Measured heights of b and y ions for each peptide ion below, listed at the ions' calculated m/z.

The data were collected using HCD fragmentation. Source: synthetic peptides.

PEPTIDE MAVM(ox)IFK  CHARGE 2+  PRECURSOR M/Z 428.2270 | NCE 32
```
147.113:31 y1
203.085:53 b2
294.181:72 y2
302.153:11 b3
327.188:5 y5²⁺
407.265:40 y3
449.189:11 b4
554.301:41 y4
653.369:70 y5
724.406:100 y6
```

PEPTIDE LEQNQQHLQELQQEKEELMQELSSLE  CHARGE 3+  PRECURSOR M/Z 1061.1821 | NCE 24
```
148.060:20 y1
243.134:10 b2
261.145:52 y2
348.177:23 y3
371.193:8 b3
435.209:35 y4
548.293:21 y5
560.281:3 b9²⁺
624.802:10 b10²⁺
677.335:12 y6
681.344:17 b11²⁺
741.353:3 b6
745.373:12 b12²⁺
805.394:15 y7
809.403:16 b13²⁺
873.924:14 b14²⁺
936.434:9 y8
937.971:6 b15²⁺
991.496:9 b8
1002.493:19 b16²⁺
1049.518:11 y9
1067.014:45 b17²⁺
1119.554:12 b9
1123.556:67 b18²⁺
1189.076:88 b19²⁺
1248.597:8 b10
1253.106:56 b20²⁺
1285.126:3 y21²⁺
1317.627:100 b21²⁺
1361.681:15 b11
1374.169:52 b22²⁺
1417.685:32 b23²⁺
1435.698:4 y12
1461.201:18 b24²⁺
1489.739:9 b12
1564.741:3 y13
1617.798:4 b13
1746.841:5 b14
```

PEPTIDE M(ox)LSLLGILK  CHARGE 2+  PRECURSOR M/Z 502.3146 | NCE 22
```
147.113:12 y1
260.197:37 y2
261.127:58 b2
348.159:10 b3
373.281:3 y3
430.302:25 y4
461.243:4 b4
543.386:18 y5
574.327:7 b5
631.348:4 b6
656.471:21 y6
743.503:100 y7
856.587:9 y8
```

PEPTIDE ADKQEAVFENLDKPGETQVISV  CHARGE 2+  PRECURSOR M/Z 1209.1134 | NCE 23
```
205.118:3 y2
315.166:6 b3
318.202:3 y3
443.225:11 b4
572.267:18 b5
643.305:22 b6
646.377:3 y6
742.373:55 b7
889.441:20 b8
929.494:65 y9
936.952:3 b17²⁺
1000.982:17 b18²⁺
1018.484:20 b9
1050.516:67 b19²⁺
1057.589:25 y10
1107.058:100 b20²⁺
1116.081:14 y20²⁺
1132.527:9 b10
1150.574:37 b21²⁺
1172.616:17 y11
1173.595:6 y21²⁺
1245.611:17 b11
1360.638:28 b12
1399.743:12 y13
1488.733:34 b13
1528.785:13 y14
1675.854:21 y15
1771.850:5 b16
1774.922:7 y16
1845.959:5 y17
```